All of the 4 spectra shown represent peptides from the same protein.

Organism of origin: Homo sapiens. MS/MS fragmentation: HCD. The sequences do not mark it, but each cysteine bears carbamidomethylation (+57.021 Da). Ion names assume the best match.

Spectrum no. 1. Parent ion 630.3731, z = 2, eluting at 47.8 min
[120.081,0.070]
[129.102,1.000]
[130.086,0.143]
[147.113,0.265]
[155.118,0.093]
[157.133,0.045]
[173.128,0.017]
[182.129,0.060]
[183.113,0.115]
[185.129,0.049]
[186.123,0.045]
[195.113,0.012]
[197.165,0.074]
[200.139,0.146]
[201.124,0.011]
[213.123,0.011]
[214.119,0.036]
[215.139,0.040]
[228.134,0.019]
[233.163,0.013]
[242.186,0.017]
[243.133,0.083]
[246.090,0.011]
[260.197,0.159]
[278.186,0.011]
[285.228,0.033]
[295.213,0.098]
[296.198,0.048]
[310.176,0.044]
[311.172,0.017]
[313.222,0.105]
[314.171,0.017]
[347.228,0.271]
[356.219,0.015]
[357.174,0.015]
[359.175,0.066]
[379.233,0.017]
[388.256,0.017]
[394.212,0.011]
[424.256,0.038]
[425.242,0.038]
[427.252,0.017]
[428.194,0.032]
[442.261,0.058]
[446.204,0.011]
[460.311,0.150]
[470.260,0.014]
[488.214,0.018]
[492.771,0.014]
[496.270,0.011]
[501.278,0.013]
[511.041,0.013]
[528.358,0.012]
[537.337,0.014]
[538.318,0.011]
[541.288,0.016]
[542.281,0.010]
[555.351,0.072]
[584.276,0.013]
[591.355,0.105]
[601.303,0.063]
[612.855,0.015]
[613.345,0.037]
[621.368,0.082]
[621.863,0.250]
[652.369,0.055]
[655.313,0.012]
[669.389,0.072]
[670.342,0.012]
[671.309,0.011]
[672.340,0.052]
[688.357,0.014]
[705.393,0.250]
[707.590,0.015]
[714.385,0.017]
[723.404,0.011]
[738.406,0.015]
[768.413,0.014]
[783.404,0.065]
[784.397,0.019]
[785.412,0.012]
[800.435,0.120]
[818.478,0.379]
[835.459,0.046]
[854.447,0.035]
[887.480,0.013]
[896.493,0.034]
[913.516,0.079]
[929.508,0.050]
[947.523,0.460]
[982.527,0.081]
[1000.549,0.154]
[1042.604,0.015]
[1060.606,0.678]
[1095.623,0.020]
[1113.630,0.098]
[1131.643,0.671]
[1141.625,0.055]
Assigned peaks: {"y1": 147.113, "y2": 260.197, "y3": 347.228, "y4": 460.311, "y5": 591.355, "y6": 705.393, "y7": 818.478, "y8": 947.523, "y9": 1060.606, "y10": 1131.643, "b2": 200.139, "b3": 313.222, "b4": 442.261, "b5": 555.351, "b6": 669.389, "b7": 800.435, "b8": 913.516, "b9": 1000.549, "b10": 1113.630, "y1-H2O": 129.102, "y1-NH3": 130.086, "y2-H2O": 242.186, "y8-H2O": 929.508, "y9-H2O": 1042.604, "b2-H2O": 182.129, "b2-NH3": 183.113, "b3-H2O": 295.213, "b3-NH3": 296.198, "b4-H2O": 424.256, "b4-NH3": 425.242, "b5-H2O": 537.337, "b5-NH3": 538.318, "b6-NH3": 652.369, "b7-NH3": 783.404, "b8-NH3": 896.493, "b10-H2O": 1095.623, "a3": 285.228, "precursor-H2O^2": 621.368, "precursor-NH3^2": 621.863, "AL-CO internal": 157.133, "LS-CO internal": 173.128, "AL internal": 185.129, "LS internal": 201.124, "LE-CO internal": 215.139, "LN internal": 228.134, "LE internal": 243.133, "NM internal": 246.090, "ALE internal": 314.171, "LEL internal": 356.219, "ELN internal": 357.174, "LNM internal": 359.175, "ALEL internal": 427.252, "NMLS internal": 446.204, "LELN internal": 470.260, "ELNM internal": 488.214}
Match: KALELNMLSLK, confident

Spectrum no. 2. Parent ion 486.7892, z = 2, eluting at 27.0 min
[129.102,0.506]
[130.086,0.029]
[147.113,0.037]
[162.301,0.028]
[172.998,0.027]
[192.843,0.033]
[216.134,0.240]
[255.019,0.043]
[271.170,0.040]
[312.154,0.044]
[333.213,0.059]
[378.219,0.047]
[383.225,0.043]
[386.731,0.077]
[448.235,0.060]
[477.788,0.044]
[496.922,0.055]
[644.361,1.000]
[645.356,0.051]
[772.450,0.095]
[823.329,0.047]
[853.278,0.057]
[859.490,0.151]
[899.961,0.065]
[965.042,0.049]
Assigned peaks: {"y1": 147.113, "y3": 333.213, "y4": 448.235, "y6": 644.361, "y7": 772.450, "y7^2": 386.731, "y8": 859.490, "y1-H2O": 129.102, "y1-NH3": 130.086, "y2-H2O": 216.134, "y7-NH3^2": 378.219, "precursor-H2O^2": 477.788, "PVD internal": 312.154}
Match: LSKPVDVSK, confident

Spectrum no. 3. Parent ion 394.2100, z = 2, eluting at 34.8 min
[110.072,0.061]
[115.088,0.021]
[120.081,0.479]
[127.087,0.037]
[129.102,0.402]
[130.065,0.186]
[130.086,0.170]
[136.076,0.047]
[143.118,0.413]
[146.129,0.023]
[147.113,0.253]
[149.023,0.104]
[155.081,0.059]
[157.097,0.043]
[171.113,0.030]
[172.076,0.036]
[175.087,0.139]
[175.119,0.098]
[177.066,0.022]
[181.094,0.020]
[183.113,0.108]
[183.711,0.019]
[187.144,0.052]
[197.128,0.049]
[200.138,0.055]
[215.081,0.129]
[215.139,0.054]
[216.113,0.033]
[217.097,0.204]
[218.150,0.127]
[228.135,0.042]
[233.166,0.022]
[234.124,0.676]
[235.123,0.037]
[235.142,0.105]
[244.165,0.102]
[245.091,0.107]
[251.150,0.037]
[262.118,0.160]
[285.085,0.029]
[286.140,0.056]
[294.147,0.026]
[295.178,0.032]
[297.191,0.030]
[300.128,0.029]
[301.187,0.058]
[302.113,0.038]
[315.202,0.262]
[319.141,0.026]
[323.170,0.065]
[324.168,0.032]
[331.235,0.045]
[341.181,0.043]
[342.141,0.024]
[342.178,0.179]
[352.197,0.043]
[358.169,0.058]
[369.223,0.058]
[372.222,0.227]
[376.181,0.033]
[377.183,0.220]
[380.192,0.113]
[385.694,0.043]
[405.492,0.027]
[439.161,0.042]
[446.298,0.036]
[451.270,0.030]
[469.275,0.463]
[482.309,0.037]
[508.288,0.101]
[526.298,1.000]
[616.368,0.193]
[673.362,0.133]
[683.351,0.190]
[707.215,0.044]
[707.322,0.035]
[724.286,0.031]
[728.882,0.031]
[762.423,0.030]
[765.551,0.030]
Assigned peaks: {"y1": 147.113, "y2": 218.150, "y3": 315.202, "y4": 372.222, "y5": 469.275, "y5^2": 235.142, "y6": 526.298, "y7": 673.362, "b2": 262.118, "b3": 319.141, "y1-H2O": 129.102, "y1-NH3": 130.086, "y2-H2O": 200.138, "y3-H2O": 297.191, "b2-NH3": 245.091, "b3-NH3": 302.113, "a2": 234.124, "precursor-NH3^2": 385.694, "GP-CO internal": 127.087, "GP internal": 155.081, "PGPA internal": 323.170, "F immonium": 120.081}
Match: NFGPGPAK, confident

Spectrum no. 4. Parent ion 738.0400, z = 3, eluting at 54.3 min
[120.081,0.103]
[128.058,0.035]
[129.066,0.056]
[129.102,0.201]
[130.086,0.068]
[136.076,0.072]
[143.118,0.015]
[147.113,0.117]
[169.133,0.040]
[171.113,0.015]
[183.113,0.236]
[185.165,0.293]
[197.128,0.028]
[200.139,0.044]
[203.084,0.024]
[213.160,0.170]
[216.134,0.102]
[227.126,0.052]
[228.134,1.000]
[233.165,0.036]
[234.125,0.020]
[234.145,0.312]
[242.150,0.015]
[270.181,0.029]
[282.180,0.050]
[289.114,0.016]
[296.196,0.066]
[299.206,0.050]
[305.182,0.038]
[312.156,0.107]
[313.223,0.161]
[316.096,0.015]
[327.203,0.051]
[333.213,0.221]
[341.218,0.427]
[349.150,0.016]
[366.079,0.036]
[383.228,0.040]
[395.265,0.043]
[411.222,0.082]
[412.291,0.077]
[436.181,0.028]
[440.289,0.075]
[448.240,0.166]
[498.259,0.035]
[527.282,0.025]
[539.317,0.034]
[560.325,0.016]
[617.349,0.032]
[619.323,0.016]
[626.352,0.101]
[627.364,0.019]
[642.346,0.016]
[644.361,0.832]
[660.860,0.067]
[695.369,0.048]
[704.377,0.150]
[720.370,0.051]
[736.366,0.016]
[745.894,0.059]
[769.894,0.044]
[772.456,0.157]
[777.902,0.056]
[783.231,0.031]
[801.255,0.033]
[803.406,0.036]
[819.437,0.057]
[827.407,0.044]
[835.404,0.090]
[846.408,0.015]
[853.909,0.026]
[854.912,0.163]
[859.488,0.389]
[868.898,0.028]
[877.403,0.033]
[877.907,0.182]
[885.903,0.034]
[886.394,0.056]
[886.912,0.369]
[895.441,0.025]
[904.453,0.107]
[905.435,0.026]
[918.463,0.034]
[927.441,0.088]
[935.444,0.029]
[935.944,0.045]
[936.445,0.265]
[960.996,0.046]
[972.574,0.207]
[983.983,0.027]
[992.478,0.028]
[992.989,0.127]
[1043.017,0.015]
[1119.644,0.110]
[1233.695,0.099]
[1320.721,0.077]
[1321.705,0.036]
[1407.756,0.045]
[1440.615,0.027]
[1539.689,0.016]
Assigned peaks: {"y1": 147.113, "y2": 234.145, "y3": 333.213, "y4": 448.240, "y6": 644.361, "y7": 772.456, "y8": 859.488, "y9": 972.574, "y10": 1119.644, "y10^2": 560.325, "y11": 1233.695, "y11^2": 617.349, "y12": 1320.721, "y12^2": 660.860, "y13": 1407.756, "y13^2": 704.377, "y14^2": 777.902, "y15^2": 835.404, "b2": 171.113, "y1-H2O": 129.102, "y1-NH3": 130.086, "y2-H2O": 216.134, "y6-H2O": 626.352, "y13-H2O^2": 695.369, "y14-CH4SO^2": 745.894, "y15-CH4SO^2": 803.406, "a2": 143.118, "SSN internal": 289.114, "PVD internal": 312.156, "SNF internal": 349.150, "PVDV internal": 411.222, "SSNF internal": 436.181, "PVDVS internal": 498.259, "F immonium": 120.081}
Match: AVLVCDM(ox)SSNFLSKPVDVSK, confident

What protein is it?
Phosphoserine aminotransferase (PSAT1, Q9Y617).

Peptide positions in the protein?
NFGPGPAK (9-16), AVLVCDMSSNFLSKPVDVSK (171-190), LSKPVDVSK (182-190), KALELNMLSLK (323-333).

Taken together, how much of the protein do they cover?
Residues covered: 39; residues in the protein: 370; coverage: 11%.